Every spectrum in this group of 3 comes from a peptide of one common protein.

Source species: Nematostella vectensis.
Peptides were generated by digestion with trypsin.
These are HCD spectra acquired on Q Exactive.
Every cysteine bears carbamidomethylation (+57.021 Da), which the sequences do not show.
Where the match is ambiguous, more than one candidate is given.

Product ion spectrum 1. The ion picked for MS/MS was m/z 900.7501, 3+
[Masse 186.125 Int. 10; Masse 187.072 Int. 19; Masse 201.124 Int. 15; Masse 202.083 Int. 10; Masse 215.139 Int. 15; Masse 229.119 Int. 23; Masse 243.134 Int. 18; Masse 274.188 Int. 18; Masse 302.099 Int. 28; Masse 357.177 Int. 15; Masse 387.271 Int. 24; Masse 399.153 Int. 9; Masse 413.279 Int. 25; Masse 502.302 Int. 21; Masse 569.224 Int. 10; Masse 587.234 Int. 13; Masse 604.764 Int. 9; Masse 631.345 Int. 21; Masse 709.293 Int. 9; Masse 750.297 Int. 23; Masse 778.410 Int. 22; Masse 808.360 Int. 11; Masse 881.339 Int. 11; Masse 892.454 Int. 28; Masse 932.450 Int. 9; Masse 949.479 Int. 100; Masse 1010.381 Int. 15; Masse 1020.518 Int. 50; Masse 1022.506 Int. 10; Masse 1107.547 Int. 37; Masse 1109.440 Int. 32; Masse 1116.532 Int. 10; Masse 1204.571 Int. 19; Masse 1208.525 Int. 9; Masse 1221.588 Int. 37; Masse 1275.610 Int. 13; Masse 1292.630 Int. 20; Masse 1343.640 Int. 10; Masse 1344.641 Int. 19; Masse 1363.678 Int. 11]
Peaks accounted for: 187.072 (b(2)+); 201.124 (internal EV-CO); 202.083 (internal NS); 229.119 (internal EV); 274.188 (y(2)+); 302.099 (b(3)+); 387.271 (y(3)+); 399.153 (b(4)+); 502.302 (y(4)+); 569.224 (b(6)-H2O+); 587.234 (b(6)+); 631.345 (y(5)+); 709.293 (internal PSTYME); 750.297 (b(7)+); 778.410 (y(6)+); 881.339 (b(8)+); 892.454 (y(7)+); 932.450 (y(8)-NH3+); 949.479 (y(8)+); 1010.381 (b(9)+); 1020.518 (y(9)+); 1107.547 (y(10)+); 1204.571 (y(11)-NH3+); 1208.525 (b(11)+); 1221.588 (y(11)+); 1275.610 (y(12)-NH3+); 1292.630 (y(12)+); 1363.678 (y(13)+)
Possible identities:
1. ADDPSTYMEVVEAANSAGNFEDLVR - 99%

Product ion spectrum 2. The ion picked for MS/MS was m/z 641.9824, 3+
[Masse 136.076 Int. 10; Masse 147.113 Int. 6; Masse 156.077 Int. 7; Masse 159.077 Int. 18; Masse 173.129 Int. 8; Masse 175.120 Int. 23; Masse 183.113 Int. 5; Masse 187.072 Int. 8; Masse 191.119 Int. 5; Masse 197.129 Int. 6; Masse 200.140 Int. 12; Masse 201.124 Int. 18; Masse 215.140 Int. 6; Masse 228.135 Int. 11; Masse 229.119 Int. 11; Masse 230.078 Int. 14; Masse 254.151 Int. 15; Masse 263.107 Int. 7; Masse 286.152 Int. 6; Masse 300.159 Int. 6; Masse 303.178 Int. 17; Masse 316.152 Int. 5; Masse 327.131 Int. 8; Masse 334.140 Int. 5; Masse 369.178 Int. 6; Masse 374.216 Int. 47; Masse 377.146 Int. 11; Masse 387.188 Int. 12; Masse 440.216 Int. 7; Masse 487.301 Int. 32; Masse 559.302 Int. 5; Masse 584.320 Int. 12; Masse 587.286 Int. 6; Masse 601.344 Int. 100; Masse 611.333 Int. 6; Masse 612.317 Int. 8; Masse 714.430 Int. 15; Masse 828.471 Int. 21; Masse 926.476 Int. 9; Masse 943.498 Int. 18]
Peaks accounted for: 159.077 (b(2)+); 173.129 (internal SI-CO); 175.120 (y(1)+); 183.113 (internal SI-H2O); 187.072 (internal DA); 200.140 (internal NI-CO); 201.124 (internal SI); 228.135 (internal NI); 229.119 (internal ID); 230.078 (internal DN); 254.151 (b(3)-H2O+); 286.152 (y(2)-NH3+); 300.159 (internal IDA); 303.178 (y(2)+); 316.152 (internal SID); 334.140 (internal DAF); 369.178 (b(4)-H2O+); 374.216 (y(3)+); 377.146 (internal FDN); 387.188 (b(4)+); 440.216 (b(5)-H2O+); 487.301 (y(4)+); 584.320 (y(5)-NH3+); 587.286 (b(6)-H2O+); 601.344 (y(5)+); 714.430 (y(6)+); 828.471 (y(7)+); 926.476 (y(8)-NH3+); 943.498 (y(8)+)
Possible identities:
1. ASIDAFDNFDNINLAQR - 99%

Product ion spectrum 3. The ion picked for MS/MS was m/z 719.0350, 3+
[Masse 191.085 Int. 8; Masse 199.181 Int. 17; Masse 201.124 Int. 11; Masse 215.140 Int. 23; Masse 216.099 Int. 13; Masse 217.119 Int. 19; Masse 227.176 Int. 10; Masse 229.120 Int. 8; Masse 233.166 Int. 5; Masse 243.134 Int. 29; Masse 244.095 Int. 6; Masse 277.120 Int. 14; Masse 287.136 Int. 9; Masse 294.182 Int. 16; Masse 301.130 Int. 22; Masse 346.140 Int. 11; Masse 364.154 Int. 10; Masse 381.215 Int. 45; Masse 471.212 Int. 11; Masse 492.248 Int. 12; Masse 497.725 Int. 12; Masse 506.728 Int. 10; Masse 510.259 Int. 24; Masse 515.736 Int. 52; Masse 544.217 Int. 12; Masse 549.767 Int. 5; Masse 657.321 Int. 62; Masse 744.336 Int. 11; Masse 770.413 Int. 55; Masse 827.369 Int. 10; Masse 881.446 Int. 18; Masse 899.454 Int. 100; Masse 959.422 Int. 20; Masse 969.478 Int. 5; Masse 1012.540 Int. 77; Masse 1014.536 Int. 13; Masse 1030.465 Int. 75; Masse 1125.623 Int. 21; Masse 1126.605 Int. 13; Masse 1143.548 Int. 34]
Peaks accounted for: 199.181 (internal LI-CO); 201.124 (internal LS); 215.140 (internal IE-CO); 216.099 (internal TN); 227.176 (internal LI); 243.134 (internal IE); 244.095 (internal DQ); 277.120 (internal FE); 287.136 (internal TNA); 294.182 (y(2)+); 301.130 (b(2)+); 364.154 (b(6)-NH3++); 381.215 (y(3)+); 471.212 (b(8)-H2O++); 492.248 (y(4)-H2O+); 506.728 (b(9)-H2O++); 510.259 (y(4)+); 515.736 (b(9)++); 544.217 (b(4)+); 657.321 (y(5)+); 744.336 (b(6)+); 770.413 (y(6)+); 827.369 (b(7)-H2O+); 881.446 (y(7)-H2O+); 899.454 (y(7)+); 959.422 (b(8)+); 1012.540 (y(8)+); 1030.465 (b(9)+); 1125.623 (y(9)+); 1143.548 (b(10)+)
Possible identities:
1. YHDQLSTNALIELFESFK - 99%

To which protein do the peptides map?
Clathrin heavy chain (NEMVEDRAFT_v1g163153, A7RVC0).